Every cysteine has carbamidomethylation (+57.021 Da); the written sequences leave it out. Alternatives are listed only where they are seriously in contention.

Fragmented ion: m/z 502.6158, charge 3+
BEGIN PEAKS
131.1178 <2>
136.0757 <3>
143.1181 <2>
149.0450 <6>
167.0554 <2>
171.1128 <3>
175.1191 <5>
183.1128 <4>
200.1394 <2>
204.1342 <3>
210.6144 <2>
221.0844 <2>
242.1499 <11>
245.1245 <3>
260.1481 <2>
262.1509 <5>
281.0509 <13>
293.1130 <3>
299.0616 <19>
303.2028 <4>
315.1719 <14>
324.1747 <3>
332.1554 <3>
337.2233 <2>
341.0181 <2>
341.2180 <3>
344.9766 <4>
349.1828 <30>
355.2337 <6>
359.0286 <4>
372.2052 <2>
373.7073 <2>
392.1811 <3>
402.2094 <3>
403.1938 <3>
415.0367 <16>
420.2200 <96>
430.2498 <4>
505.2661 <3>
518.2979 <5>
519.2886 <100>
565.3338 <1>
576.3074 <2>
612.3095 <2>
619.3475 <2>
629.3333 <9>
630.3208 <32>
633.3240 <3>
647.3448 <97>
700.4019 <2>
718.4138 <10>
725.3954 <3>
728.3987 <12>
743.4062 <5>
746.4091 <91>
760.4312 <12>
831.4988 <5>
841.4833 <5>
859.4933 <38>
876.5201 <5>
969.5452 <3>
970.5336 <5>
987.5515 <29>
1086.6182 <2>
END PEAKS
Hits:
1) K(ac)AIYEVLQVASSR [45%]
2) (ac)-KAIYEVLQVASSR [40%]
Peaks accounted for (top candidate):
136.08: immonium Y
143.12: a1
171.11: int. VA
175.12: y1
210.61: y4²⁺
242.15: b2
245.12: y2-NH3
260.15: y5²⁺
262.15: y2
293.11: int. YE
315.17: b5-H2O²⁺
324.17: b5²⁺
332.16: y3-NH3
337.22: b3-H2O
341.22: int. VLQ
349.18: y3
355.23: b3
372.21: y7-NH3²⁺
373.71: b6²⁺
392.18: int. YEV
402.21: y4-H2O
403.19: y4-NH3
420.22: y4
430.25: b7²⁺
505.27: int. IYEV
518.30: b4
519.29: y5
576.31: y10²⁺
619.35: a5
629.33: b5-H2O
647.34: b5
718.41: a6
728.40: b6-H2O
743.41: y7-NH3
746.41: b6
760.43: y7
831.50: a7
841.48: b7-H2O
859.49: b7
969.55: b8-H2O
970.53: b8-NH3
987.55: b8
1086.62: b9

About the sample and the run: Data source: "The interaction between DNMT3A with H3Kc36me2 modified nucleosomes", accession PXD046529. The sample comes from Homo sapiens. Conditions of this sample: material: recombinant DNMT3A1 (1-427) in complex with H3Kc36me2 nucleosomes; treatment: EDC/sulfo-NHS cross-linking; extract: gel bands above DNMT3A1 1-427, tryptic digest. Protease used: trypsin. Acquisition was done on Orbitrap Fusion Lumos.